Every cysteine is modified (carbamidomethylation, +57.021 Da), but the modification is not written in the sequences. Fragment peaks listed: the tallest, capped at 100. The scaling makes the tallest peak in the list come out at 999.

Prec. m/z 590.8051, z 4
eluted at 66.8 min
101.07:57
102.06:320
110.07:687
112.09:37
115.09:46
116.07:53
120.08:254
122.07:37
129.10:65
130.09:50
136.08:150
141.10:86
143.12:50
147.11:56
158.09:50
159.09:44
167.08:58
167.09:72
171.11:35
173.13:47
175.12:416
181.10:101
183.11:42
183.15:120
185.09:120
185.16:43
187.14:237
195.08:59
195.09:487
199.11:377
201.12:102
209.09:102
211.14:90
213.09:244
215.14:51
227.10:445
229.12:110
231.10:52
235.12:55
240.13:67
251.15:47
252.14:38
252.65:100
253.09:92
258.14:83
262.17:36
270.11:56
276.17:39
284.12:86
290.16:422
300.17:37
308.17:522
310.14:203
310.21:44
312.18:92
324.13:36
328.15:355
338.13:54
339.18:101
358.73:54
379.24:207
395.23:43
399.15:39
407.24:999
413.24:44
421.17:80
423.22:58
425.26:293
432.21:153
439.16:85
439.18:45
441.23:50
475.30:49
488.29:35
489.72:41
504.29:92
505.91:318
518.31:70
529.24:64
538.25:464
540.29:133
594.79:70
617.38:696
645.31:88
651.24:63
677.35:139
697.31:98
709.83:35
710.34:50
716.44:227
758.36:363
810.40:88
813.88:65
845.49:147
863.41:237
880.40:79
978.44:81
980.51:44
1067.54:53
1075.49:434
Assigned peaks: 175.12 y1+ +R, 312.18 y2+ +H, 425.26 y3+ +L, 540.29 y4+ +D, 677.35 y5+ +H, 339.18 y5++, 863.41 y7+ +GE, 432.21 y7++, 978.44 y8+ +D, 489.72 y8++, 1075.49 y9+ +P, 538.25 y9++, 594.79 y10++ +L, 645.31 y11++ +T, 709.83 y12++ +E, 758.36 y13++ +P, 505.91 y13+++, 195.09 b2+ +HG, 308.17 b3+ +L, 407.24 b4+ +V, 504.29 b5+ +P, 252.65 b5++, 617.38 b6+ +I, 716.44 b7+ +V, 358.73 b7++, 845.49 b8+ +E, 158.09 y1-NH3+, 529.24 y9-H2O++, 813.88 y14-H2O++, 290.16 b3-H2O+, 167.09 a2+, 379.24 a4+, 143.12 internal-GL-CO, 171.11 internal-GL, 183.15 internal-PI-CO, 185.09 internal-PD-CO, 187.14 internal-TL-CO, 199.11 internal-EP-CO, 201.12 internal-VE-CO, 209.09 internal-EP-H2O, 211.14 internal-PI, 213.09 internal-PD, 215.14 internal-TL, 227.10 internal-EP, 229.12 internal-VE, 231.10 internal-ET, 251.15 internal-LH, 253.09 internal-HD, 270.11 internal-PDG, 310.14 internal-PET-H2O, 310.21 internal-LVP, 324.13 internal-GEH, 328.15 internal-PET, 399.15 internal-PDGE, 439.16 internal-DGEH, 441.23 internal-PETL, 651.24 internal-PDGEHD, 102.06 imm. E, 110.07 imm. H, 112.09 imm. R-NH3, 710.34 y12++ isotope
Best hit: HGLVPIVEPETLPDGEHDLHR (near certain, 99%)
PTMs: none
Elemental formula: C104H162N30O33
Error: -0.3 ppm
Bond coverage: 18 of 20
From protein: Fructose-bisphosphate aldolase (bma-aldo-1, A0A0H5S7G0)
Residues: 181-201
Protein's organism: Brugia malayi
Measured neutral mass: 2359.191 Da
Termini: one end was not made by the enzyme
Residues the ladder does not order: H1-G2, G15-E16

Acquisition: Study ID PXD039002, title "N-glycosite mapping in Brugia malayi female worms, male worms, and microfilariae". Sample origin: Brugia malayi. Recorded for this sample: material: microfilariae; time: microfilariae; treatment: PNGase F deglycosylation in 18O water; extract: total tryptic peptides (no enrichment). The proteins were cleaved with trypsin. The instrument was Q Exactive, and the fragmentation method was HCD.